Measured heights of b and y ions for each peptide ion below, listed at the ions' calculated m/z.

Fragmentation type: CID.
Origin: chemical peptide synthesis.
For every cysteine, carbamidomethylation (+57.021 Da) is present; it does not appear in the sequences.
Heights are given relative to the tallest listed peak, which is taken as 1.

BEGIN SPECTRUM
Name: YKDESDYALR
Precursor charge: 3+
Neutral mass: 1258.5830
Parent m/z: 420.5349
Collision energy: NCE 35
#m/z (Th),Rel. Int.,label
175.119,0.06,y1
180.124,0.03,y3^2
261.655,0.31,y4^2
288.203,0.57,y2
292.166,0.06,b2
312.137,0.10,b5^2
319.169,0.06,y5^2
359.240,1.00,y3
362.685,0.02,y6^2
369.651,0.48,b6^2
407.193,0.01,b3
451.182,0.28,b7^2
484.720,0.04,y8^2
486.701,0.10,b8^2
522.303,0.50,y4
536.235,0.04,b4
543.243,0.01,b9^2
548.767,0.12,y9^2
623.267,0.08,b5
637.330,0.11,y5
724.362,0.02,y6
738.294,0.28,b6
901.357,0.03,b7
END SPECTRUM

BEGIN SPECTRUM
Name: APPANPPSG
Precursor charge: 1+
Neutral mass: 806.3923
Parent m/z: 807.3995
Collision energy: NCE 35
#m/z (Th),Rel. Int.,label
260.124,0.08,y3
266.150,0.02,b3
357.177,1.00,y4
451.230,0.38,b5
471.220,0.07,y5
548.283,0.09,b6
639.310,0.22,y7
645.336,0.01,b7
732.367,0.05,b8
736.362,0.06,y8
END SPECTRUM

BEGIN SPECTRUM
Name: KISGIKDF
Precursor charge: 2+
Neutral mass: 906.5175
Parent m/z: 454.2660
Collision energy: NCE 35
#m/z (Th),Rel. Int.,label
166.086,0.09,y1
242.186,0.10,b2
281.113,0.22,y2
329.218,0.02,b3
371.727,0.43,b7^2
386.240,0.05,b4
390.219,0.02,y7^2
409.208,0.16,y3
499.324,0.19,b5
522.292,0.04,y4
579.314,0.11,y5
627.419,0.29,b6
666.346,1.00,y6
742.446,0.08,b7
779.430,0.52,y7
END SPECTRUM

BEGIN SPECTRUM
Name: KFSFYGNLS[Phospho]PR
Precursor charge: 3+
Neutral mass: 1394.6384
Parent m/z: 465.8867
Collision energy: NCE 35
#m/z (Th),Rel. Int.,label
136.589,0.01,y2^2
175.119,0.10,y1
255.639,0.04,b4^2
272.172,0.41,y2
276.171,0.24,b2
333.652,0.45,y5^2
337.171,0.33,b5^2
362.163,0.34,y6^2
363.203,0.06,b3
365.682,0.50,b6^2
422.703,0.38,b7^2
439.170,1.00,y3
443.695,0.22,y7^2
479.245,0.27,b8^2
510.271,0.79,b4
517.229,0.06,y8^2
552.254,0.49,y4
560.745,0.07,y9^2
562.744,0.11,b9^2
611.271,0.01,b10^2
634.279,0.09,y10^2
666.297,0.24,y5
673.334,0.56,b5
723.319,0.19,y6
730.356,0.27,b6
844.399,0.20,b7
END SPECTRUM

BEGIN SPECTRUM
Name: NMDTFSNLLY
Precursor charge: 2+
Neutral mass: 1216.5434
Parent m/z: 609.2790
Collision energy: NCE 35
#m/z (Th),Rel. Int.,label
182.081,0.19,y1
246.091,0.03,b2
295.165,0.15,y2
361.118,0.02,b3
408.249,0.04,y3
462.165,0.26,b4
522.292,0.09,y4
696.266,0.08,b6
756.393,0.03,y6
810.309,0.07,b7
857.440,0.03,y7
923.393,0.40,b8
972.467,0.03,y8
1036.477,1.00,b9
END SPECTRUM

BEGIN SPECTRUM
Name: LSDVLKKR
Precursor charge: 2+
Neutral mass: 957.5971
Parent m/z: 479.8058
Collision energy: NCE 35
#m/z (Th),Rel. Int.,label
175.119,0.25,y1
201.123,0.06,b2
272.700,0.04,y4^2
303.214,0.25,y2
316.150,0.22,b3
322.234,0.30,y5^2
379.748,0.56,y6^2
415.219,0.23,b4
423.264,1.00,y7^2
431.309,0.42,y3
528.303,0.11,b5
544.393,0.63,y4
643.461,0.25,y5
656.398,0.02,b6
758.488,0.26,y6
784.493,0.15,b7
845.520,0.10,y7
END SPECTRUM

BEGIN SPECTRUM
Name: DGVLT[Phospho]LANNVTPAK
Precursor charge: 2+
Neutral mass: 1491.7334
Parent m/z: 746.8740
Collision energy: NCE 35
#m/z (Th),Rel. Int.,label
218.150,0.02,y2
272.124,0.12,b3
315.203,0.79,y3
372.206,0.05,y7^2
385.208,0.09,b4
407.725,0.05,y8^2
416.250,0.75,y4
464.267,0.03,y9^2
515.319,0.17,y5
554.774,0.03,y10^2
566.222,0.05,b5
611.316,0.39,y11^2
629.362,0.31,y6
660.850,0.11,y12^2
679.306,0.12,b6
689.361,0.31,y13^2
750.343,0.01,b7
814.442,1.00,y8
864.386,0.12,b8
927.526,0.17,y9
978.429,0.06,b9
1077.498,0.43,b10
1108.540,0.27,y10
1178.545,0.41,b11
1221.624,0.10,y11
1275.598,0.01,b12
1320.692,0.01,y12
1346.635,0.06,b13
END SPECTRUM